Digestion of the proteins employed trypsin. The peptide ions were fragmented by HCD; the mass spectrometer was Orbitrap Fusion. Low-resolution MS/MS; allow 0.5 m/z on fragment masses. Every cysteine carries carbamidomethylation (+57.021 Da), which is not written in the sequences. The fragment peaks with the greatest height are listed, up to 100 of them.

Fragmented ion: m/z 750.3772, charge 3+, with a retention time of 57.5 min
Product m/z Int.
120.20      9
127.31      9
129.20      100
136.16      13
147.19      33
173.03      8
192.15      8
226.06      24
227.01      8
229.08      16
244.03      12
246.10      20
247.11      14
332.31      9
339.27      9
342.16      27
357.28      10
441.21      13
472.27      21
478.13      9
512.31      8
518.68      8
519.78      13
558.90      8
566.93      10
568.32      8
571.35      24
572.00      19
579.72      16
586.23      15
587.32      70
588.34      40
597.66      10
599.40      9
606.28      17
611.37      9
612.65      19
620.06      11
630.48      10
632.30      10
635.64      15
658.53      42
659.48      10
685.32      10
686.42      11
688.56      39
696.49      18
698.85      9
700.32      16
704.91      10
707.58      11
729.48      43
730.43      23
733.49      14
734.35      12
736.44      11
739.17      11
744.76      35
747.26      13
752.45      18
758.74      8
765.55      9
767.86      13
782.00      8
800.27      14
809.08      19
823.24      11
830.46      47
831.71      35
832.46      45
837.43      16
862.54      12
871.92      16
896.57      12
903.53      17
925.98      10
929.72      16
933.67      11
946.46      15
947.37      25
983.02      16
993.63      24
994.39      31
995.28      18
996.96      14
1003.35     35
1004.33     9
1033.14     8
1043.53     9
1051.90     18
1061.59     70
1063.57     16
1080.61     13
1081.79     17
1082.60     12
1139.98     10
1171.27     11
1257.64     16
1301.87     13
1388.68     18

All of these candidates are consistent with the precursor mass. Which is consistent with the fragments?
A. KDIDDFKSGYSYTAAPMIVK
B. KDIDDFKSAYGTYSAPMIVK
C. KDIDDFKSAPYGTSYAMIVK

It is A, KDIDDFKSGYSYTAAPMIVK.

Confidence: 99%
Marked peaks:
| m/z | ion |
|---|---|
| 120.20 | Imm-F |
| 129.20 | y1-18 |
| 136.16 | Imm-Y |
| 147.19 | y1 |
| 226.06 | b2-18 |
| 244.03 | b2 |
| 246.10 | y2 |
| 339.27 | b3-18 |
| 357.28 | b3 |
| 472.27 | b4 |
| 587.32 | y5 or b5 |
| 658.53 | y6 |
| 659.48 | y6 13C |
| 729.48 | y7 |
| 730.43 | y7 13C |
| 744.76 | parent-18^3 |
| 758.74 | y14^2 |
| 830.46 | y8 |
| 831.71 | b15^2 or y15^2 |
| 862.54 | b7 |
| 947.37 | y17^2 |
| 993.63 | y9 |
| 1003.35 | y18^2 |
| 1080.61 | y10 |